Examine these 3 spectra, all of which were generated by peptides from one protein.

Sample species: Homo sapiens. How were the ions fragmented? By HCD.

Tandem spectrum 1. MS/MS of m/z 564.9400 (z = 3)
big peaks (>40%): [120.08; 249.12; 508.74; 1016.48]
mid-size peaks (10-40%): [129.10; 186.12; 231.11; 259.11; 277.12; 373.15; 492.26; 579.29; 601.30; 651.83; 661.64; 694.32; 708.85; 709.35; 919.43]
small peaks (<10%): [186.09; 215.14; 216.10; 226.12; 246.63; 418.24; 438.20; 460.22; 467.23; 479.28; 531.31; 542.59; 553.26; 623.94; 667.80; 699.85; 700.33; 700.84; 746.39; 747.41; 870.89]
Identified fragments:
ion	m/z
y_4	492.26
y_4++	246.63
y_5	579.29
y_6	694.32
y_8	919.43
y_8++	460.22
y_9	1016.48
y_9++	508.74
y_11++	601.30
y_12++	651.83
y_13++	708.85
b_2	277.12
y_13-H2O++	699.85
y_13-NH3++	700.33
b_2-H2O	259.11
b_3-H2O	373.15
a_2	249.12
int GK	186.12
int NT	216.10
int PQ	226.12
int PPQD	438.20
Imm-F	120.08
y_13++ isotope	709.35
Putative peptide: EFNTGKPPQDSPYGR
Confidence: 0.99

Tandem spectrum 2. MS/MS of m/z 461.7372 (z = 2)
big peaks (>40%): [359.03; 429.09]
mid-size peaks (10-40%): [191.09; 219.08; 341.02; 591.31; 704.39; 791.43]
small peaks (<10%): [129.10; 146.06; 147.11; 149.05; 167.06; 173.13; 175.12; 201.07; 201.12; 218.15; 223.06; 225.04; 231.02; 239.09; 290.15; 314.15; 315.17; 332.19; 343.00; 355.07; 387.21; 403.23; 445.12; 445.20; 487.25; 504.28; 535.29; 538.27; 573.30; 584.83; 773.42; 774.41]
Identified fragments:
ion	m/z
y_1	147.11
y_2	218.15
y_3	332.19
y_4	403.23
y_5	504.28
y_6	591.31
y_7	704.39
y_8	791.43
b_2	219.08
y_1-H2O	129.10
y_2-NH3	201.12
y_3-NH3	315.17
y_5-NH3	487.25
y_6-H2O	573.30
y_8-H2O	773.42
y_8-NH3	774.41
y_8-H2O++	387.21
b_2-H2O	201.07
b_3-H2O	314.15
a_2	191.09
Putative peptide: MSLSTANAK
Confidence: 0.99

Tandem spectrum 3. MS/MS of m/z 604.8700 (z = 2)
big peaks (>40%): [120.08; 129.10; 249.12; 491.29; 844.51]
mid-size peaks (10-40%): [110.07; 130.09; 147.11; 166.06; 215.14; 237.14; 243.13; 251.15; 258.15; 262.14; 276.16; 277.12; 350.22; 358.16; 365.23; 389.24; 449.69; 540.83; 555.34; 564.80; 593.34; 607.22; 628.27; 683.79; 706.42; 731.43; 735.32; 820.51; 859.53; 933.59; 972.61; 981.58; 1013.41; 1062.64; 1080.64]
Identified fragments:
ion	m/z
y_1	147.11
y_2	276.16
y_3	389.24
y_6	731.43
y_7	844.51
y_8	981.58
y_8++	491.29
y_9	1080.64
y_9++	540.83
b_3	365.23
b_7	820.51
b_8	933.59
b_9	1062.64
y_1-H2O	129.10
y_1-NH3	130.09
y_2-H2O	258.15
int LT	215.14
int VH	237.14
int LE	243.13
int HL	251.15
int VHL	350.22
Imm-H	110.07
Putative peptide: KVHLTQLLEK
Confidence: 0.99

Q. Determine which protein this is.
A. Phytanoyl-CoA hydroxylase-interacting protein-like (PHYHIPL, Q96FC7).

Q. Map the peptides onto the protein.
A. KVHLTQLLEK (163-172), EFNTGKPPQDSPYGR (235-249), MSLSTANAK (354-362).

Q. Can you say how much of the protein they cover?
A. 34 of the 376 residues, or 9%.